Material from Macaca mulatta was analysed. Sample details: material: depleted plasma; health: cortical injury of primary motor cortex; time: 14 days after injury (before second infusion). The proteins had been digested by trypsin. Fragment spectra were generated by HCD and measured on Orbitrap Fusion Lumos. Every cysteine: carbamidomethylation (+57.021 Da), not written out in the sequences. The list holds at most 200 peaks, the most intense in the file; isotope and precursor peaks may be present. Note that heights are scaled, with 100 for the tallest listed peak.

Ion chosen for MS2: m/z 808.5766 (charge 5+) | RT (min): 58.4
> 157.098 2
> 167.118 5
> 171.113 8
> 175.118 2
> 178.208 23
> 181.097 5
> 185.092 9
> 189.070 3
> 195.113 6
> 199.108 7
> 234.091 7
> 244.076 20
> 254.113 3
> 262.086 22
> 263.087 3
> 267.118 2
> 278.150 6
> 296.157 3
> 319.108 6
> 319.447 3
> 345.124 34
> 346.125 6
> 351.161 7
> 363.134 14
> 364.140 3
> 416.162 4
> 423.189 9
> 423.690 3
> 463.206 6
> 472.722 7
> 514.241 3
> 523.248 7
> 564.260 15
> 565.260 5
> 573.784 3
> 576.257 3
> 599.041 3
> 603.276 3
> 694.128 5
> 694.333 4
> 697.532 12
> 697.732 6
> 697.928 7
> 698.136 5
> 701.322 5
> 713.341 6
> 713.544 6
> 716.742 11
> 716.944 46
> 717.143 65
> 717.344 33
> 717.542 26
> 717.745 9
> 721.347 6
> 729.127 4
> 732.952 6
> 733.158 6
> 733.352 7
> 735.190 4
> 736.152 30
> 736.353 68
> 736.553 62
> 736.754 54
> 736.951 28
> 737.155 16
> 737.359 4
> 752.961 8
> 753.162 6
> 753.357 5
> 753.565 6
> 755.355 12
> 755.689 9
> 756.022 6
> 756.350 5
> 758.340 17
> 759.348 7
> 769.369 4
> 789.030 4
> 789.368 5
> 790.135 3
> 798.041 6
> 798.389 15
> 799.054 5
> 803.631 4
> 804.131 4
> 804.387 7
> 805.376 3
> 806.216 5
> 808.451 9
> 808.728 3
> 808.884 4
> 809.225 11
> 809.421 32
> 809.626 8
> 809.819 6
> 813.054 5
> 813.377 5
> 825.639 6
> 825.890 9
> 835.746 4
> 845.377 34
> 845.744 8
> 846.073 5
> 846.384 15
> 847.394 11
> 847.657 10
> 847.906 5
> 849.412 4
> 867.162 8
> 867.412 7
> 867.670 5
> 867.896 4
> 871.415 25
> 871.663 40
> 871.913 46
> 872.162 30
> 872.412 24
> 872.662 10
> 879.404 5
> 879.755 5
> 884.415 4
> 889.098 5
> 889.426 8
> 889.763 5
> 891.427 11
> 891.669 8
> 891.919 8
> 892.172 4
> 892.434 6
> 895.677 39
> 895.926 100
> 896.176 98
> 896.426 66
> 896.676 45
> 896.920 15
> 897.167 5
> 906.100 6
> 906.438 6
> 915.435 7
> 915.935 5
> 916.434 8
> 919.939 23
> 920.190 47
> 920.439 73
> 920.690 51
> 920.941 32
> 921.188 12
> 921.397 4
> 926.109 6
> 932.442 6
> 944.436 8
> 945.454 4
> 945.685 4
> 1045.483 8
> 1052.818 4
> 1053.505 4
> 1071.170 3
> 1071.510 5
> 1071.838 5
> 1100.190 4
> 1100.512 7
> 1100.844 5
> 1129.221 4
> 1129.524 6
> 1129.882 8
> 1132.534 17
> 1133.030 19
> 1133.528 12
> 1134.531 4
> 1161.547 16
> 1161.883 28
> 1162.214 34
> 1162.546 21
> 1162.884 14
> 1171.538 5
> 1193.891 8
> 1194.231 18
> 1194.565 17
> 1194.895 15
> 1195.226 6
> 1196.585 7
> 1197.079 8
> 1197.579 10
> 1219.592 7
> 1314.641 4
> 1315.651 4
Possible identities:
#1 CTTPPPSSGPTYQCLKGTGENYRGDVAVTVSGHTCQR (0.90)
Theoretical neutral mass: 4037.8418 Da
Mass error: +1.2 ppm
Backbone bonds with an ion: 21 of 36
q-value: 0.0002
Measured neutral mass: 4037.847 Da
What each peak is:
- y1, 175.12
- a2, 234.09
- b2-H2O, 244.08
- b2, 262.09
- b2 13C, 263.09
- b3-H2O, 345.12
- b3-H2O 13C, 346.13
- y5(2+), 351.16
- b3, 363.13
- b3 13C, 364.14
- y7(2+), 423.19
- y7(2+) 13C, 423.69
- y3, 463.21
- y8(2+), 472.72
- y9-H2O(2+), 514.24
- y9(2+), 523.25
- y4, 564.26
- y4 13C, 565.26
- y5, 701.32
- y34(5+), 736.15
- y20(3+), 736.35
- y21(3+), 755.36
- y21(3+) 13C, 755.69
- y21(3+) 13C2, 756.02
- y21(3+) 13C3, 756.35
- y6, 758.34
- y6 13C, 759.35
- y22(3+), 798.04
- y23(3+), 835.75
- y7, 845.38
- y7 13C, 846.38
- y7 13C2, 847.39
- b16-H2O(2+), 879.40
- y24(3+), 889.10
- y24(3+) 13C, 889.43
- y24(3+) 13C2, 889.76
- y8, 944.44
- y9, 1045.48
- y19(2+), 1053.51
- y29(3+), 1071.17
- y29(3+) 13C, 1071.51
- y29(3+) 13C2, 1071.84
- y30(3+), 1100.19
- y21(2+), 1132.53
- y21(2+) 13C, 1133.03
- y21(2+) 13C2, 1133.53
- y32(3+), 1161.55
- y32(3+) 13C, 1161.88
- y32(3+) 13C2, 1162.21
- y32(3+) 13C3, 1162.55
- y33(3+), 1193.89
- y33(3+) 13C, 1194.23
- y33(3+) 13C2, 1194.57
- y33(3+) 13C3, 1194.90
- y22(2+), 1196.59
- y22(2+) 13C, 1197.08
- y22(2+) 13C2, 1197.58
- y12, 1314.64
- y12 13C, 1315.65